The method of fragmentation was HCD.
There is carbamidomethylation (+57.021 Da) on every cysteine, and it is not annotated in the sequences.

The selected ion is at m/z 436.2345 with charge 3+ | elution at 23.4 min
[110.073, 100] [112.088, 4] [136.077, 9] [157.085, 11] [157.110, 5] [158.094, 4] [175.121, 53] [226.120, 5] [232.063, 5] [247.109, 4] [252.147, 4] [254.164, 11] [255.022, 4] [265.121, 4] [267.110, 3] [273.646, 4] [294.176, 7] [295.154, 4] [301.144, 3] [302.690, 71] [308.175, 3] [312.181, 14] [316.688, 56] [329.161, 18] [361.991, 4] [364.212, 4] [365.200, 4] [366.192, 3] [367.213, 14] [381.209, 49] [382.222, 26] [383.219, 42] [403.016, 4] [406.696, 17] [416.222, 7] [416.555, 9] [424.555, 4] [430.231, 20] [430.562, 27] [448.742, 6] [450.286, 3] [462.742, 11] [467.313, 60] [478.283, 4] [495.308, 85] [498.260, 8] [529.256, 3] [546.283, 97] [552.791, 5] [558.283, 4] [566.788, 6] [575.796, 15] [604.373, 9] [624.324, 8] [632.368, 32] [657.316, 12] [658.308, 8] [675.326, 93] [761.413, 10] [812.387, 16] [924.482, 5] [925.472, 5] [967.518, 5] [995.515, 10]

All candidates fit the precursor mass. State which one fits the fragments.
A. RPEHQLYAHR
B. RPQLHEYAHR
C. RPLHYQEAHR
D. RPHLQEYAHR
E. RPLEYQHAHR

Option B.

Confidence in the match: 0.99
Annotation: 175.121 (y1), 312.181 (y2), 383.219 (y3), 546.283 (y4), 273.646 (y4^2), 675.326 (y5), 812.387 (y6), 406.696 (y6^2), 925.472 (y7), 575.796 (y9^2), 254.164 (b2), 382.222 (b3), 495.308 (b4), 632.368 (b5), 316.688 (b5^2), 761.413 (b6), 381.209 (b6^2), 924.482 (b7), 462.742 (b7^2), 995.515 (b8), 498.260 (b8^2), 566.788 (b9^2), 157.110 (y1-H2O), 158.094 (y1-NH3), 295.154 (y2-NH3), 366.192 (y3-NH3), 529.256 (y4-NH3), 657.316 (y5-H2O), 329.161 (y5-H2O^2), 364.212 (b3-H2O), 365.200 (b3-NH3), 478.283 (b4-NH3), 308.175 (b5-NH3^2), 558.283 (b9-NH3^2), 467.313 (a4), 604.373 (a5), 967.518 (a8), 430.231 (precursor-H2O^3), 430.562 (precursor-NH3^3), 226.120 (int(PQ)), 267.110 (int(HE)), 110.073 (H immonium), 112.088 (R-NH3 immonium), 136.077 (Y immonium)